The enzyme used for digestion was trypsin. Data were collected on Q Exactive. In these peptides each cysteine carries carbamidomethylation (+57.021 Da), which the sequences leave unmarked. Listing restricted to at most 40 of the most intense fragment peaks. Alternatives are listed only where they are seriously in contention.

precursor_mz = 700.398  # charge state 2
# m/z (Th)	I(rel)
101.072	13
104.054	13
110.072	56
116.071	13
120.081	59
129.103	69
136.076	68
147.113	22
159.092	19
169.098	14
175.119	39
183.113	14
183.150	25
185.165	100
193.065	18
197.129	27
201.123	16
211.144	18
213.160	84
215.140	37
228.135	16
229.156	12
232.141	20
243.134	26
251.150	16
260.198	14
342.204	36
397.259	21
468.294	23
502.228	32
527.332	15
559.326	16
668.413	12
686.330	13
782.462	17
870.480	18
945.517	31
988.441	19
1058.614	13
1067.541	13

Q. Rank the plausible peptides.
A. VLEIYNSIAHLK (prob. 0.99)

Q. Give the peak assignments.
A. 147.113 -> y1 +K; 260.198 -> y2 +L; 397.259 -> y3 +H; 468.294 -> y4 +A; 668.413 -> y6 +SI; 782.462 -> y7 +N; 945.517 -> y8 +Y; 1058.614 -> y9 +I; 213.160 -> b2 +VL; 342.204 -> b3 +E; 129.103 -> y1-H2O; 185.165 -> a2; 183.113 -> int SI-H2O; 201.123 -> int SI; 215.140 -> int LE-CO; 243.134 -> int LE; 251.150 -> int HL; 110.072 -> immonium H; 136.076 -> immonium Y

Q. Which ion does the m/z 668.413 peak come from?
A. m/z 668.413 is assigned as y6, that is, the last 6 residues (SIAHLK), charge 1+.

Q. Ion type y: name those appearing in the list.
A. y1, y2, y3, y4, y6, y7, y8 and y9.